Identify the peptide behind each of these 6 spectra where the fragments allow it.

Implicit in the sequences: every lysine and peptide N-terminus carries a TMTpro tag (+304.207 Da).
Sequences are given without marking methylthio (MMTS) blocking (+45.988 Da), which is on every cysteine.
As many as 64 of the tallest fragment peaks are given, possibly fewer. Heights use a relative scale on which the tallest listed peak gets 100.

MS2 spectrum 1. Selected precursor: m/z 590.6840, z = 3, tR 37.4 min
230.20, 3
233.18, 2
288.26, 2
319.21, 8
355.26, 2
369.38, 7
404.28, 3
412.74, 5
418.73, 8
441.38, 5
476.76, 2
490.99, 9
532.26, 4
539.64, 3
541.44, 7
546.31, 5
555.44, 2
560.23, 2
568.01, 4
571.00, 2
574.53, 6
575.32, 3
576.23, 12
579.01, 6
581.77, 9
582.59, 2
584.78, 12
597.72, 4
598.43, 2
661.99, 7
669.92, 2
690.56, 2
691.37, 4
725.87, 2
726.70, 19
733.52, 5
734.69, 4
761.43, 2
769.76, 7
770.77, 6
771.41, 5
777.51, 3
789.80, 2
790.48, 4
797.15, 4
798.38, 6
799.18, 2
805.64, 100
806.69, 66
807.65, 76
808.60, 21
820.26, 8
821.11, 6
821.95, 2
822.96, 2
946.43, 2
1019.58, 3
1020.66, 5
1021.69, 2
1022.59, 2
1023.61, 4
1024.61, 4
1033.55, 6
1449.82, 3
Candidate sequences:
* KSGVTIQESGR, very strong, 99%
Error: +0.5 ppm
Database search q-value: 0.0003
Explained peaks:
mz,ion
319.21,y3
576.23,y5
790.48,y7
946.43,y9
1033.55,y10
369.38,b1++
441.38,b3++
490.99,b4++
541.44,b5++
661.99,b7++
726.70,b8++
807.65,b2-NH3
584.78,precursor-H2O+++
808.60,b2-NH3 13C

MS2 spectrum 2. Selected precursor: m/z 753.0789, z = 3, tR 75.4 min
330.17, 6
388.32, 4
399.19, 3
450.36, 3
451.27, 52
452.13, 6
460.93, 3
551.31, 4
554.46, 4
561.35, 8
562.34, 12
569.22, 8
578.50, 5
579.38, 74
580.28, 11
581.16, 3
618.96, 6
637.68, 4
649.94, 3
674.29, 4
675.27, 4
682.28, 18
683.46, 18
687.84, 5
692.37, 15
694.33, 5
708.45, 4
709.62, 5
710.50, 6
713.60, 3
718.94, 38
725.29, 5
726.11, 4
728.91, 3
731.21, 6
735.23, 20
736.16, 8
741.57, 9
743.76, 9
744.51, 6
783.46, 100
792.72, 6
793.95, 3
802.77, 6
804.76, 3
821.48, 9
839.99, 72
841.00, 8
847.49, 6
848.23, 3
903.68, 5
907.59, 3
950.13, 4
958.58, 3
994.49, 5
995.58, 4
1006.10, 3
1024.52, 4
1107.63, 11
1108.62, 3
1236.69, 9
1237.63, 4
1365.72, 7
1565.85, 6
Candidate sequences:
* FLEEGNLEEAEIQK, very strong, 99%
Error: +0.6 ppm
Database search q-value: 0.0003
Explained peaks:
mz,ion
451.27,y1
579.38,y2
692.37,y3
821.48,y4
903.68,y13++
694.33,b3
994.49,b6
1107.63,b7
554.46,b7++
1236.69,b8
618.96,b8++
1365.72,b9
683.46,b9++
718.94,b10++
1565.85,b11
783.46,b11++
839.99,b12++
561.35,y2-H2O
562.34,y2-NH3
580.28,y2 13C
995.58,b6 13C
1108.62,b7 13C
1237.63,b8 13C

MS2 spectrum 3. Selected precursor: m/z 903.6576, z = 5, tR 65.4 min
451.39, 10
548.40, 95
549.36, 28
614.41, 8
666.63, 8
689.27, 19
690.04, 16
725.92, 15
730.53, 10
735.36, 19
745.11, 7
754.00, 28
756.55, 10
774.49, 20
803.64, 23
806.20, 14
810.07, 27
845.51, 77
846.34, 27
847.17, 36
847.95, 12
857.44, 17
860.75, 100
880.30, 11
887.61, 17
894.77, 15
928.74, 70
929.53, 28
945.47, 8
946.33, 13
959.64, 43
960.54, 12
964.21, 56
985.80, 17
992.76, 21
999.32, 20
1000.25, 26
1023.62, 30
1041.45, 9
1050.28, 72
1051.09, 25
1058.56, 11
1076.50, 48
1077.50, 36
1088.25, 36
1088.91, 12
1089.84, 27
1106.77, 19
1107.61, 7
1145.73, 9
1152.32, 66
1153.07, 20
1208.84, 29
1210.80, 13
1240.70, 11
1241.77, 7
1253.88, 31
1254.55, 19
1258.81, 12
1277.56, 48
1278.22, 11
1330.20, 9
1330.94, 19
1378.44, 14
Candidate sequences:
* ATEEPEDVRSEAALDQEQITAAYSVEHNQLEAHPK, very strong, 99%
Error: +0.5 ppm
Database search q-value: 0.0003
Explained peaks:
mz,ion
451.39,y1
548.40,y2
756.55,y4
1240.70,y8
754.00,y10++
803.64,y11++
847.17,y12++
928.74,y13++
964.21,y14++
1050.28,y16++
1106.77,y17++
735.36,b4
1076.50,b7
666.63,b9++
774.49,b11++
810.07,b12++
845.51,b13++
959.64,b15++
1023.62,b16++
1088.25,b17++
1152.32,b18++
1208.84,b19++
1330.20,b22++
1210.80,b30+++
1253.88,b31+++
1277.56,b32+++
745.11,y10-H2O++
1058.56,b7-H2O
549.36,y2 13C
1077.50,b7 13C
1241.77,y8 13C

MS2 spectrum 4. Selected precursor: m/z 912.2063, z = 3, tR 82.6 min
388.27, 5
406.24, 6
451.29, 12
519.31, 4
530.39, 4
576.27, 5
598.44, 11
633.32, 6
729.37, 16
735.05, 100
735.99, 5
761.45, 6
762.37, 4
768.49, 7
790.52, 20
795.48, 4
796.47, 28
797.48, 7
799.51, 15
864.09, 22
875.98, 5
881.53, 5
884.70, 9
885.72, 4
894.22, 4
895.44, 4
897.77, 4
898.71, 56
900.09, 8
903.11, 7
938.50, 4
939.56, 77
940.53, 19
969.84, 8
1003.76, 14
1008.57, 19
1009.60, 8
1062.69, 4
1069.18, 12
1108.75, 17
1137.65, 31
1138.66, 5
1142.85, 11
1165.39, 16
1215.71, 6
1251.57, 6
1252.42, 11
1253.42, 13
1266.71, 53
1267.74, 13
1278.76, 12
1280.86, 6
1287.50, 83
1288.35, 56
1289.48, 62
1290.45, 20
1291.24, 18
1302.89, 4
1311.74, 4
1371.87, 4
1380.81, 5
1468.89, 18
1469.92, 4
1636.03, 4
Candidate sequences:
* TLGGYLVEEPKPLMFK, very strong, 99%
Error: +0.4 ppm
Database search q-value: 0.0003
Explained peaks:
mz,ion
451.29,y1
598.44,y2
729.37,y3
939.56,y5
1371.87,y6
1468.89,y7
735.05,y7++
799.51,y8++
864.09,y9++
1108.75,y14++
1165.39,y15++
406.24,b1
519.31,b2
576.27,b3
633.32,b4
796.47,b5
1008.57,b7
1137.65,b8
1266.71,b9
898.71,b11++
1003.76,b13++
1069.18,b14++
1142.85,b15++
790.52,y8-H2O++
768.49,a5
881.53,a6
797.48,b5 13C
940.53,y5 13C
1009.60,b7 13C
1138.66,b8 13C
1267.74,b9 13C
1469.92,y7 13C

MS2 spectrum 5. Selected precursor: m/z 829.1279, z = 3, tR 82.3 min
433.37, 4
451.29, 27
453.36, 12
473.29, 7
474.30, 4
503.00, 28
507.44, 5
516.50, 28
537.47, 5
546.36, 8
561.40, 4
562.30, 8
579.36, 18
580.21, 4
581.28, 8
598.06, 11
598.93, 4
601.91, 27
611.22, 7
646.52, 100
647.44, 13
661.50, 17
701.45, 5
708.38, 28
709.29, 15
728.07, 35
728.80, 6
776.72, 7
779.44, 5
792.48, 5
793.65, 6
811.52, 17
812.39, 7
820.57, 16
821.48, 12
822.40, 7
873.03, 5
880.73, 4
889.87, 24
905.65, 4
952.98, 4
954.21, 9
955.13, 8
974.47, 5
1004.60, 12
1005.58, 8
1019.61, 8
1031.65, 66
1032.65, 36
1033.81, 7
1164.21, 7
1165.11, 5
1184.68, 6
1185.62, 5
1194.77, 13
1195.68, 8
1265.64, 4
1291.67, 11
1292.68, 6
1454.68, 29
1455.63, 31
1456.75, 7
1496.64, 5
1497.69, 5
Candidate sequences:
* ETQELVSEAYPILEQK, very strong, 99%
Error: +0.4 ppm
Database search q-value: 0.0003
Explained peaks:
mz,ion
451.29,y1
579.36,y2
708.38,y3
821.48,y4
1031.65,y6
516.50,y6++
1194.77,y7
598.06,y7++
1265.64,y8
792.48,b4
453.36,b5++
1004.60,b6
503.00,b6++
1291.67,b9
646.52,b9++
1454.68,b10
728.07,b10++
889.87,b13++
954.21,b14++
433.37,y1-H2O
561.40,y2-H2O
562.30,y2-NH3
601.91,b8-H2O++
580.21,y2 13C
709.29,y3 13C
822.40,y4 13C
1005.58,b6 13C
1032.65,y6 13C
1195.68,y7 13C
1292.68,b9 13C
1455.63,b10 13C

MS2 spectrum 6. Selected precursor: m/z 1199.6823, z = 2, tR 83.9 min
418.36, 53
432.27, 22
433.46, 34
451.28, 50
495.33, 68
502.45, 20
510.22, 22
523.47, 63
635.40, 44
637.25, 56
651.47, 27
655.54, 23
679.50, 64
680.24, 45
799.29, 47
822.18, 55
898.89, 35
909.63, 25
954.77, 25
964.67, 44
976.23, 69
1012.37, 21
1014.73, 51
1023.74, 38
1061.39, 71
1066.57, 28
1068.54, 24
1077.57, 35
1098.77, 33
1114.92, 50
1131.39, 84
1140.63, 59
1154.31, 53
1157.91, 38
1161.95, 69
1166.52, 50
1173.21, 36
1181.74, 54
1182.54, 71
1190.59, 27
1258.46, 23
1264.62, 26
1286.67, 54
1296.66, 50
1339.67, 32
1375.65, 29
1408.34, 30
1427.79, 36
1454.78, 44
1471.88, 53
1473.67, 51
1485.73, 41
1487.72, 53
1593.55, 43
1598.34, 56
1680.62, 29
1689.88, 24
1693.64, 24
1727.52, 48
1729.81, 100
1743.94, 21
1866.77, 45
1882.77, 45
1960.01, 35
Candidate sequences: unassigned

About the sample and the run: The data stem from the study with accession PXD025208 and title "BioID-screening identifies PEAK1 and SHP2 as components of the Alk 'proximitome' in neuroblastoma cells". Organism(s): Homo sapiens. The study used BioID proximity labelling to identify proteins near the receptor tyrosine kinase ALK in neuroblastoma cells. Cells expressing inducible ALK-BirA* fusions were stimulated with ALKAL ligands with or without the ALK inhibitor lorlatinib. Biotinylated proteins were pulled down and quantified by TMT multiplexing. Streptavidin pull-down of biotinylated proteins, on-bead LysC/trypsin digestion, TMTpro 16-plex labelling, high-pH reversed-phase fractionation into 5 fractions; nanoLC C18 on Orbitrap Fusion Lumos, SPS-MS3 reporter quantitation. Sample details: strain: neuroblastoma cell line expressing inducible ALK-BirA*; material: cells; extract: streptavidin pull-down of biotinylated proteins. The protease used was trypsin. MS/MS on Orbitrap Fusion Lumos, fragmentation by CID. MS2 resolution: low (0.5 m/z tolerance).